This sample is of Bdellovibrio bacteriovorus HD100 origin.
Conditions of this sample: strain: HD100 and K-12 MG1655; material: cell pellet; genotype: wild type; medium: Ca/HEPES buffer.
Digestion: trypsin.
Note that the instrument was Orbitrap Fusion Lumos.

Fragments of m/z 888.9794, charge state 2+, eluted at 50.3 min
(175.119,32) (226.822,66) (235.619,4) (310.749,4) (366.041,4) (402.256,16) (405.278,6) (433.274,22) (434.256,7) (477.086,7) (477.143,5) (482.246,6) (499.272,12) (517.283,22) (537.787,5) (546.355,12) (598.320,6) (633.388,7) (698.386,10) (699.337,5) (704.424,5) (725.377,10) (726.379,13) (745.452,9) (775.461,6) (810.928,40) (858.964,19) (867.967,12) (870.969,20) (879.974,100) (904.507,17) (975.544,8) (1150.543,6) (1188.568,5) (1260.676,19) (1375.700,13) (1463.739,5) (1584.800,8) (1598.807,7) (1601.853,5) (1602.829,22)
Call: [TMTpro]-QLSAAEAGLDDARR
Chance of being right: 0.99
Also possible: none
Modifications: a TMTpro tag on the N-terminus
Theoretical neutral mass: 1775.9451 Da
Precursor mass error: -0.5 ppm
Bonds covered: 10 of 13
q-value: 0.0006
Protein match: Uncharacterized protein (Bd2726, Q6MJP4)
Species: Bdellovibrio bacteriovorus
Measured neutral mass: 1775.944 Da
Order not fixed by the main ion series: G8-D10, A12-R13
Marked peaks:
y1: 175.12
y3: 402.26
a1: 405.28
b1: 433.27
y4-H2O: 499.27
y4: 517.28
b2: 546.36
b3: 633.39
b4: 704.42
b5: 775.46
precursor-H2O^2: 879.97
b6: 904.51
b7: 975.54
b10: 1260.68
b11: 1375.70
b13: 1602.83